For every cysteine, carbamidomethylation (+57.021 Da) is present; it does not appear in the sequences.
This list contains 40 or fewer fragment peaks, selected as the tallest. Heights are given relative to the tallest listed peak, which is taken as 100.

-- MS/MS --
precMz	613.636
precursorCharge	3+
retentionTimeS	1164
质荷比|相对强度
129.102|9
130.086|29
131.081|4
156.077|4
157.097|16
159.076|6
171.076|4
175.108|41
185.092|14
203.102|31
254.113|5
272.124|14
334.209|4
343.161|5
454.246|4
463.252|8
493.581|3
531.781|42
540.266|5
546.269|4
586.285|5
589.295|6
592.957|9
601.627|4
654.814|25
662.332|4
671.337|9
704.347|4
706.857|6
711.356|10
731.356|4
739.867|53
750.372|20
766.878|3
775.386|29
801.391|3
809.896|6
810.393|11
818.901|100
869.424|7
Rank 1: TTSAGIMDHEEARRKH
Assignment confidence: 99%
PTMs: none
Molecular formula: C74H123N27O26S
Cleavages seen: 11 of 15
Protein match: Small ribosomal subunit protein uS8 (RPS15A, P62244)
Neutral mass: 1837.886 Da
Termini: one end was not made by the enzyme
Fragment assignments:
mz,ion
131.081,int SA-CO
156.077,y1
159.076,int SA
175.108,a2
185.092,b2-H2O
203.102,b2
272.124,b3-H2O
334.209,y5^2
343.161,b4-H2O
454.246,y7-H2O^2
463.252,y7^2
531.781,y8^2
546.269,y14^3
589.295,y9^2
654.814,y10^2
711.356,y11^2
731.356,y12-NH3^2
739.867,y12^2
766.878,y13-NH3^2
775.386,y13^2
809.896,y14-H2O^2
810.393,y14-NH3^2
818.901,y14^2
869.424,y15^2

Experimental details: Sample species: Homo sapiens. Conditions of this sample: strain: HEK 293T; extract: chymotrypsin digest. Proteins were cut into peptides with chymotrypsin. Acquisition details: instrument Q Exactive, fragmentation HCD.